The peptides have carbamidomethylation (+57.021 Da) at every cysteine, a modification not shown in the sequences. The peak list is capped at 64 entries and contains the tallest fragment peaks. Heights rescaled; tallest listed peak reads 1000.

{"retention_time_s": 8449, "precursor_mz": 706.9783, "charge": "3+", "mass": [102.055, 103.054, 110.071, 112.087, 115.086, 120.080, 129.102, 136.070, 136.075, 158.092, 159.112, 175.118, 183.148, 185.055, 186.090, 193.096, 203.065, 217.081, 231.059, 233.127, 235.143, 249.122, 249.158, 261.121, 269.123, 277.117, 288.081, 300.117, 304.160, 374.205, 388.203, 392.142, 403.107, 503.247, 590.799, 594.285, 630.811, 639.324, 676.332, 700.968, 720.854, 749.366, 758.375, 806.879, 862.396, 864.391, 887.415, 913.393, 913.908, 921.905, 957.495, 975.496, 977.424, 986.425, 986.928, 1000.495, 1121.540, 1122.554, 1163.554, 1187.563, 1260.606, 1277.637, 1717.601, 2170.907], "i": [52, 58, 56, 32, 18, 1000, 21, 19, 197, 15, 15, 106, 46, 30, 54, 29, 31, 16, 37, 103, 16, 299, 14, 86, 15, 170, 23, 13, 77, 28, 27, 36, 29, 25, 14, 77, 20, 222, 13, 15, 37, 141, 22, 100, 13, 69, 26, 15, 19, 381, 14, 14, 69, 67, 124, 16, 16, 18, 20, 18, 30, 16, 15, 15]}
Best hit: FEDDDGYPYLEVSREER
Reliability: firm
Other possibilities: none close
Mods: none
Elemental formula: C92H131N23O35
Share of listed intensity explained: 86%
Backbone bonds with an ion: 12 of 16
Protein match: BMA-MYO-3 (Bma-myo-3, A0A1P6BIP7)
Species: Brugia malayi
Measured neutral mass: 2117.913 Da
Residues the ladder does not order: Y9-E11, S13-E15
Fragment ions: 102.055 -> immonium E; 112.087 -> immonium R-NH3; 120.080 -> immonium F; 136.075 -> immonium Y; 158.092 -> y1-NH3; 175.118 -> y1; 203.065 -> internal-DD-CO; 231.059 -> internal-DD; 233.127 -> internal-YP-CO; 249.122 -> a2; 261.121 -> internal-YP; 277.117 -> b2; 288.081 -> internal-DDG; 304.160 -> y2; 374.205 -> internal-PYL; 388.203 -> y6++; 392.142 -> b3; 403.107 -> internal-DDDG; 503.247 -> internal-PYLE; 590.799 -> y9++; 630.811 -> y10-NH3++; 639.324 -> y10++; 676.332 -> y5; 700.968 -> parent-H2O+++; 720.854 -> y11++; 749.366 -> y12++; 758.375 -> y6-NH3; 806.879 -> y13++; 864.391 -> y14++; 887.415 -> y7-NH3; 913.393 -> y15-NH3++; 921.905 -> y15++; 977.424 -> y16-H2O++; 986.425 -> y16++; 986.928 -> y16++ isotope; 1000.495 -> y8-NH3; 1163.554 -> y9-NH3; 1260.606 -> y10-NH3; 1277.637 -> y10

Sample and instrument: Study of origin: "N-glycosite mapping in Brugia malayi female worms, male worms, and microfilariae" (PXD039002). Origin (species): Brugia malayi. The sample: material: whole worms; time: adult male; treatment: PNGase F deglycosylation in 18O water; extract: total tryptic peptides (no enrichment). Enzyme used for proteolysis: trypsin. MS instrument: Q Exactive.